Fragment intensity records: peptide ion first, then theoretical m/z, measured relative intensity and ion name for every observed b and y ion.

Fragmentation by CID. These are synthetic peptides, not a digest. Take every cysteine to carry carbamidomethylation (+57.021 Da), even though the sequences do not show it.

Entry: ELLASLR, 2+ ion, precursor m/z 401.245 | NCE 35
[175.119,9] [y1]
[243.134,9] [b2]
[280.182,29] [y5++]
[288.203,24] [y2]
[336.724,1] [y6++]
[356.218,4] [b3]
[375.235,100] [y3]
[427.255,1] [b4]
[446.272,50] [y4]
[514.287,1] [b5]
[559.356,21] [y5]
[627.371,1] [b6]
[672.440,1] [y6]

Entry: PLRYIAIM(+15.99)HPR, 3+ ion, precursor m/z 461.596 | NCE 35
[175.119,11] [y1]
[184.126,1] [b3++]
[205.119,5] [y3++]
[211.144,3] [b2]
[265.658,3] [b4++]
[272.172,53] [y2]
[278.637,14] [y4++]
[322.200,16] [b5++]
[335.179,22] [y5++]
[357.719,36] [b6++]
[367.245,4] [b3]
[370.697,9] [y6++]
[409.231,70] [y3]
[414.261,16] [b7++]
[427.239,3] [y7++]
[487.778,9] [b8++]
[508.771,3] [y8++]
[530.309,5] [b4]
[556.266,100] [y4]
[556.308,100] [b9++]
[586.821,14] [y9++]
[604.834,2] [b10++]
[643.364,35] [y10++]
[643.393,35] [b5]
[669.350,19] [y5]
[714.430,67] [b6]
[740.387,12] [y6]
[827.514,16] [b7]
[853.471,1] [y7]
[974.549,9] [b8]
[1016.535,1] [y8]
[1111.608,1] [b9]

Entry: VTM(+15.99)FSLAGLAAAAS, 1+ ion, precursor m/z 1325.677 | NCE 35
[495.227,1] [b4]
[560.304,1] [y7]
[582.259,1] [b5]
[631.341,1] [y8]
[695.343,1] [b6]
[744.425,1] [y9]
[766.380,2] [b7]
[823.402,1] [b8]
[831.457,1] [y10]
[936.486,6] [b9]
[978.525,1] [y11]
[1007.523,15] [b10]
[1078.560,23] [b11]
[1125.561,1] [y12]
[1149.597,51] [b12]
[1220.634,100] [b13]

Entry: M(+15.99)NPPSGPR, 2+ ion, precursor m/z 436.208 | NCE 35
[175.119,5] [y1]
[257.143,1] [y5++]
[262.086,52] [b2]
[272.172,5] [y2]
[305.669,29] [y6++]
[329.193,5] [y3]
[362.690,1] [y7++]
[416.225,10] [y4]
[456.191,2] [b4]
[513.278,15] [y5]
[543.223,4] [b5]
[600.245,1] [b6]
[610.331,100] [y6]
[697.297,3] [b7]
[724.374,3] [y7]

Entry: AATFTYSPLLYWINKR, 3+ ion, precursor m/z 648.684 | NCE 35
[209.132,1] [y3++]
[244.129,6] [b3]
[303.214,1] [y2]
[391.198,3] [b4]
[417.257,3] [y3]
[440.245,2] [y6++]
[492.245,7] [b5]
[496.787,1] [y7++]
[530.341,1] [y4]
[553.329,8] [y8++]
[645.372,1] [y10++]
[655.309,1] [b6]
[716.420,4] [y5]
[726.904,60] [y11++]
[742.341,1] [b7]
[777.427,100] [y12++]
[839.393,1] [b8]
[850.962,65] [y13++]
[879.484,3] [y6]
[885.467,3] [b15++]
[901.485,49] [y14++]
[992.568,1] [y7]
[1065.562,1] [b10]
[1105.652,1] [y8]

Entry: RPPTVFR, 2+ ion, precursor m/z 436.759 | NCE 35
[175.119,28] [y1]
[254.161,19] [b2]
[276.169,2] [b5++]
[310.182,9] [y5++]
[322.187,10] [y2]
[351.214,3] [b3]
[358.708,38] [y6++]
[421.256,5] [y3]
[452.262,3] [b4]
[522.303,6] [y4]
[551.330,23] [b5]
[619.356,39] [y5]
[698.398,39] [b6]
[716.409,100] [y6]

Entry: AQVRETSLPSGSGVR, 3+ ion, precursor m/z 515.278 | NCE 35
[166.108,1] [y3++]
[175.119,1] [y1]
[200.103,1] [b2]
[209.624,1] [y4++]
[228.140,1] [b4++]
[238.135,1] [y5++]
[274.187,1] [y2]
[292.661,1] [b5++]
[299.171,1] [b3]
[330.177,100] [y7++]
[331.209,5] [y3]
[343.185,1] [b6++]
[386.701,8] [b7++]
[386.719,8] [y8++]
[418.241,2] [y4]
[430.235,1] [y9++]
[443.243,35] [b8++]
[455.272,1] [b4]
[475.262,8] [y5]
[491.769,6] [b9++]
[535.285,4] [b10++]
[545.280,1] [y11++]
[562.294,9] [y6]
[563.796,3] [b11++]
[584.315,1] [b5]
[607.312,1] [b12++]
[623.331,2] [y12++]
[635.823,1] [b13++]
[659.347,55] [y7]
[672.865,3] [y13++]
[685.357,2] [b14++]
[685.363,2] [b6]
[772.395,7] [b7]
[772.431,7] [y8]
[859.463,1] [y9]
[885.479,46] [b8]

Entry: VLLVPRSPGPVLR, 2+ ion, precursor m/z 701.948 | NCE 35
[213.160,51] [b2]
[288.203,9] [y2]
[319.703,1] [y6++]
[326.244,99] [b3]
[363.219,2] [y7++]
[383.253,2] [b7++]
[387.271,2] [y3]
[425.312,33] [b4]
[441.269,5] [y8++]
[460.290,10] [b9++]
[484.324,74] [y4]
[489.796,73] [y9++]
[508.816,3] [b10++]
[522.365,2] [b5]
[539.330,37] [y10++]
[541.346,10] [y5]
[558.350,6] [b11++]
[595.872,19] [y11++]
[638.398,100] [y6]
[652.414,6] [y12++]
[678.466,55] [b6]
[725.430,82] [y7]
[765.498,35] [b7]
[862.551,7] [b8]
[881.532,4] [y8]
[919.572,54] [b9]
[978.584,48] [y9]
[1016.625,10] [b10]
[1077.653,5] [y10]
[1115.693,27] [b11]
[1190.737,2] [y11]
[1228.778,92] [b12]
[1303.821,1] [y12]

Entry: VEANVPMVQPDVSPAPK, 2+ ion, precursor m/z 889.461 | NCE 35
[300.155,1] [b3]
[315.203,2] [y3]
[412.255,2] [y4]
[414.198,6] [b4]
[499.287,5] [y5]
[513.267,22] [b5]
[519.285,1] [y10++]
[598.356,2] [y6]
[610.320,1] [b6]
[633.332,5] [y12++]
[682.866,3] [y13++]
[713.383,1] [y7]
[739.887,1] [y14++]
[741.360,3] [b7]
[775.406,4] [y15++]
[810.436,20] [y8]
[840.428,9] [b8]
[938.494,12] [y9]
[968.487,9] [b9]
[1037.563,4] [y10]
[1065.540,1] [b10]
[1168.603,1] [y11]
[1180.567,1] [b11]
[1265.656,100] [y12]
[1279.635,3] [b12]
[1364.724,2] [y13]
[1366.667,2] [b13]
[1463.720,1] [b14]
[1478.767,1] [y14]
[1534.757,1] [b15]
[1549.804,1] [y15]
[1631.810,1] [b16]